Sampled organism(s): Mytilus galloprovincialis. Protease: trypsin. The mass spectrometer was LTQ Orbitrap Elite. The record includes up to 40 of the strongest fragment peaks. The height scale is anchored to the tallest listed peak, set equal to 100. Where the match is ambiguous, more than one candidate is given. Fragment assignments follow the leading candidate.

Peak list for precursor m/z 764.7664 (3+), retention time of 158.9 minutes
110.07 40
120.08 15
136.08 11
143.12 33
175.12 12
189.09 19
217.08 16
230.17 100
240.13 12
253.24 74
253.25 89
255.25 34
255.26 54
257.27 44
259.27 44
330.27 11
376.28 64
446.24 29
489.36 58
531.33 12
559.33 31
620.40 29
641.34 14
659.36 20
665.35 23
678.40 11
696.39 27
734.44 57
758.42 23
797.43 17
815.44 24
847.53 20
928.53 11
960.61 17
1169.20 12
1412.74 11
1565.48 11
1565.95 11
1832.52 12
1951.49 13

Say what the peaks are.
230.17 tag ion | 376.28 y1+ | 489.36 y2+ | 531.33 y7++ | 620.40 y3+ | 641.34 b4-H2O+ | 659.36 b4+ | 734.44 y4+ | 758.42 b5+ | 797.43 b6-H2O+ | 815.44 b6+ | 847.53 y5+ | 928.53 b7+ | 960.61 y6+

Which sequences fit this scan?
* EGDK[TMT6plex]VGLSESTLLNMLK[TMT6plex], very strong, 99%